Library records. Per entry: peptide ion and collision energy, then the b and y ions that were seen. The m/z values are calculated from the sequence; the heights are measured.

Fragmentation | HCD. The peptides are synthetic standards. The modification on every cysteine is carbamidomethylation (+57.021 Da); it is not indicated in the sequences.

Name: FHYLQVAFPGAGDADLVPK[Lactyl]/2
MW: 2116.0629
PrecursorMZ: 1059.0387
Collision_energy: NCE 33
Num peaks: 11
110.071 100 immonium H
285.135 55 b(2)
448.198 43 b(3)
561.282 10 b(4)
689.341 25 b(5)
788.409 30 b(6)
859.446 32 b(7)
886.452 13 y(8)
1006.515 12 b(8)
1103.567 10 b(9)
1288.647 25 b(12)

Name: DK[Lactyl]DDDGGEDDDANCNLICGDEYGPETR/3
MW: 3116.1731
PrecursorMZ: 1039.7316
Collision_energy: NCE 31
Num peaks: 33
175.119 64 y(1)
251.635 3 y(4)^2
276.167 41 y(2)
280.145 3 y(5)^2
316.150 65 b(2)
405.209 3 y(3)
426.198 4 y(7)^2
431.177 18 b(3)
502.262 49 y(4)
510.175 3 b(9)^2
512.223 3 y(9)^2
546.204 10 b(4)
559.283 100 y(5)
625.202 13 b(11)^2
660.721 5 b(12)^2
661.231 28 b(5)
718.253 8 b(6)
722.347 79 y(6)
775.274 20 b(7)
842.359 1 y(14)^2
851.389 26 y(7)
899.380 10 y(15)^2
904.317 23 b(8)
966.416 22 y(8)
1019.344 5 b(9)
1023.438 81 y(9)
1076.389 5 b(19)^2
1134.371 15 b(10)
1200.471 1 y(21)^2
1249.397 4 b(11)
1286.495 1 y(23)^2
1320.435 1 b(12)
1434.478 1 b(13)

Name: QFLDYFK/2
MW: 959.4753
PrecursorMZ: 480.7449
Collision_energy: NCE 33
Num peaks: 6
147.113 100 y(1)
294.181 81 y(2)
457.245 38 y(3)
572.271 60 y(4)
685.356 42 y(5)
832.424 10 y(6)

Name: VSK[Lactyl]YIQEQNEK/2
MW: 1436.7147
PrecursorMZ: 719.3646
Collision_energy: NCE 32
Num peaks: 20
147.113 19 y(1)
187.108 8 b(2)
276.155 10 y(2)
387.224 33 b(3)
390.198 28 y(3)
396.219 1 b(6)^2
444.725 3 y(7)^2
518.257 20 y(4)
550.287 25 b(4)
626.314 15 y(9)^2
647.299 46 y(5)
663.371 3 b(5)
669.830 2 y(10)^2
775.358 75 y(6)
791.430 1 b(6)
888.442 95 y(7)
1048.531 1 b(8)
1051.505 100 y(8)
1251.622 11 y(9)
1338.654 6 y(10)

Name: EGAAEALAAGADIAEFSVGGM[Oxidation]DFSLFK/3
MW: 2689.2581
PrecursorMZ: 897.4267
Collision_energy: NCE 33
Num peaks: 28
147.113 22 y(1)
187.071 6 b(2)
258.108 14 b(3)
294.181 27 y(2)
329.146 11 b(4)
407.265 13 y(3)
458.188 6 b(5)
494.297 25 y(4)
509.239 7 y(9)^2
529.225 18 b(6)
558.773 6 y(10)^2
641.366 17 y(5)
642.309 39 b(7)
713.346 24 b(8)
756.393 11 y(6)
784.384 24 b(9)
841.405 10 b(10)
912.442 7 b(11)
960.450 16 y(8)
1017.471 100 y(9)
1027.469 43 b(12)
1116.539 25 y(10)
1140.553 21 b(13)
1203.571 29 y(11)
1340.633 10 b(15)
1350.640 12 y(12)
1479.682 8 y(13)
1550.720 8 y(14)

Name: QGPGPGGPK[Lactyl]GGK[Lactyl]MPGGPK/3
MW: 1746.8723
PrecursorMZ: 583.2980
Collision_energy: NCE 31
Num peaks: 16
147.113 100 y(1)
186.087 91 b(2)
244.166 27 y(2)
283.140 10 b(3)
301.187 9 y(3)
340.162 39 b(4)
437.214 22 b(5)
450.734 8 y(9)^2
455.261 81 y(5)
550.792 10 y(10)^2
586.302 38 y(6)
599.318 57 y(11)^2
647.316 23 b(13)^2
843.439 40 y(8)
900.461 44 y(9)
1100.577 6 y(10)

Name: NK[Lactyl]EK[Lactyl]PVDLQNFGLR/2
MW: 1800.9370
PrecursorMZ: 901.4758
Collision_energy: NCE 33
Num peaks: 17
175.119 21 y(1)
288.203 2 y(2)
315.166 51 b(2)
345.224 7 y(3)
444.209 24 b(3)
478.240 6 b(7)^2
492.293 2 y(4)
606.336 4 y(5)
644.325 7 b(4)
679.875 3 y(11)^2
734.394 7 y(6)
847.478 22 y(7)
962.505 11 y(8)
1061.574 5 y(9)
1158.627 100 y(10)
1358.743 17 y(11)
1487.785 14 y(12)